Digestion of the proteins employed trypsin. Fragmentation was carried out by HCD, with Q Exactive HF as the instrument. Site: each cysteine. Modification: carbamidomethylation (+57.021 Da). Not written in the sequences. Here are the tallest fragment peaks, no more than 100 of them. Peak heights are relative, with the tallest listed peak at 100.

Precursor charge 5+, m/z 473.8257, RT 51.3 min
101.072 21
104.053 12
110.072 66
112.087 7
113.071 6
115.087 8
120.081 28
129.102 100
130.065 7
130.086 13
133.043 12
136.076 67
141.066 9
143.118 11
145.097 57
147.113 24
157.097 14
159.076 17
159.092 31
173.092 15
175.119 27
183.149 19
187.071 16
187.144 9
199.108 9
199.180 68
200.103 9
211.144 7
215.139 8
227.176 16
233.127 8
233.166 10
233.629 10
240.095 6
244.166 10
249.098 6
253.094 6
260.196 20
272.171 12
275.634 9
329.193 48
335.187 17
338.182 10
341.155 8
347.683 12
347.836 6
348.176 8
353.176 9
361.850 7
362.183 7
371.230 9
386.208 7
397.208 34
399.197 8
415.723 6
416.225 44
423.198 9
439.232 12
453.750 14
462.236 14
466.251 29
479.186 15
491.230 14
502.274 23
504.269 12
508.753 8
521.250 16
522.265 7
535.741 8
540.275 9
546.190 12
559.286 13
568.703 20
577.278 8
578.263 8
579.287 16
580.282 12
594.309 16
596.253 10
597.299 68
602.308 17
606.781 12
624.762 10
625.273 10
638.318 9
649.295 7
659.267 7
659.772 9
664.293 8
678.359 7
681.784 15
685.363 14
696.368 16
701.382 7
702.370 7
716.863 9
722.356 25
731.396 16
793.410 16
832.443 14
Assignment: LLPEHDVAYDGNPLAQQHGPR and a calcium ion in place of two protons (+37.947 Da), position not fixed by the fragments
Match confidence: fairly confident
Precursor neutral mass: 2364.092 Da
Ion assignments:
- 199.180: a2
- 136.076: imm(Y)
- 110.072: imm(H)
- 329.193: y3
- 397.208: y7^2+
- 466.251: y4
- 175.119: y1
- 502.274: y9^2+
- 101.072: imm(Q)
- 335.187: y9^3+
- 579.287: y11-17^2+
- 594.309: y5
- 793.410: y7
- 227.176: b2
- 681.784: b12^2+
- 479.186: internal PEHD
- 453.750: y8^2+
- 272.171: y2
- 624.762: b11^2+
- 596.253: b10^2+
- 233.629: y4^2+
- 423.198: internal HDVA
- 353.176: b6^2+
- 577.278: y5-17
- 664.293: y12^2+
- 649.295: internal PEHDVA
- 112.087: imm(R-17)